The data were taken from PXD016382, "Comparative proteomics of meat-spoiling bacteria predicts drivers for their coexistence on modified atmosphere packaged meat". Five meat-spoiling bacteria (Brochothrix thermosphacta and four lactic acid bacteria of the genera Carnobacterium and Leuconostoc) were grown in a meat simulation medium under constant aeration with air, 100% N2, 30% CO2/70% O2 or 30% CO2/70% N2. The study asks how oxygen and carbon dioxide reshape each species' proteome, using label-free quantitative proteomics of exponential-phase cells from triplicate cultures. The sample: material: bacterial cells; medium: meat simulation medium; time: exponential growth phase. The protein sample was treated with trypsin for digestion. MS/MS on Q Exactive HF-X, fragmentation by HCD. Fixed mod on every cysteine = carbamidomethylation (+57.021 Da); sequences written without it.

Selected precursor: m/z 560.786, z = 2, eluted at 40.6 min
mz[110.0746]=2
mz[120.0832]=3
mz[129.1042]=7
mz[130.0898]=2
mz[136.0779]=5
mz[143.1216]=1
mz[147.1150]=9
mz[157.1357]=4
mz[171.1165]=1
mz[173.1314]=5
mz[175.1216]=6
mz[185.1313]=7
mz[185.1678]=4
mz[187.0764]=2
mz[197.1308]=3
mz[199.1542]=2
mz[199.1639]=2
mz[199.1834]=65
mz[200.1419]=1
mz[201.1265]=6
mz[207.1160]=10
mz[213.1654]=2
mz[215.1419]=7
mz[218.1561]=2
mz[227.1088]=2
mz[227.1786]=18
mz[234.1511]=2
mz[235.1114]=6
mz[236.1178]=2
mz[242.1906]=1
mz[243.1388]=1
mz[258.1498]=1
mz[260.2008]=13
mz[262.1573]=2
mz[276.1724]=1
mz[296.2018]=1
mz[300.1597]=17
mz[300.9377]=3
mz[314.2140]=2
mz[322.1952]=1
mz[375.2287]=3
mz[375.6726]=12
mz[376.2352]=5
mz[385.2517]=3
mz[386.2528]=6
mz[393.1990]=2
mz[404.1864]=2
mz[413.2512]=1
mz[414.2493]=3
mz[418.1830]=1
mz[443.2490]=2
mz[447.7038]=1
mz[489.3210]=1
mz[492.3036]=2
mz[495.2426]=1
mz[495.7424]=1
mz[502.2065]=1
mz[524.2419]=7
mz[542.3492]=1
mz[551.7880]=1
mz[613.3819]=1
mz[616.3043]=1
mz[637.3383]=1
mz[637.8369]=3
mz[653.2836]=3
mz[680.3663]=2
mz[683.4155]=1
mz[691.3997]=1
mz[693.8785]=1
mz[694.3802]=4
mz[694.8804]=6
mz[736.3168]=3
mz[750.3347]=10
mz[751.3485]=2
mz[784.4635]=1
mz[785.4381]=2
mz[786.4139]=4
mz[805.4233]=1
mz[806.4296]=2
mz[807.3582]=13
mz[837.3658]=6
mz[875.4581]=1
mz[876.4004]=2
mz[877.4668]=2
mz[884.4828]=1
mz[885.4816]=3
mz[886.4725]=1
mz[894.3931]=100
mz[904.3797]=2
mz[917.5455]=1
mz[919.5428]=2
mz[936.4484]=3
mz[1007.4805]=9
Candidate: IISGPEMMSR (prob. 99%)
Modifications: none | Calculated mass: 1119.5417 Da | Bond coverage: 9 of 9 | Source protein: Ribonuclease J (rnjB, A0A1D2KR52) | Protein's organism: Brochothrix thermosphacta | Neutral mass: 1119.557 Da | Residues whose order the peaks leave open: none
Annotation:
  175.1216 y1
  262.1573 y2
  393.1990 y3
  524.2419 y4
  653.2836 y5
  750.3347 y6
  375.6726 y6^2+
  807.3582 y7
  404.1864 y7^2+
  894.3931 y8
  447.7038 y8^2+
  1007.4805 y9
  227.1786 b2
  314.2140 b3
  495.2426 y9-H2O^2+
  296.2018 b3-H2O
  199.1834 a2
  173.1314 int. IS-CO
  201.1265 int. IS
  258.1498 int. ISG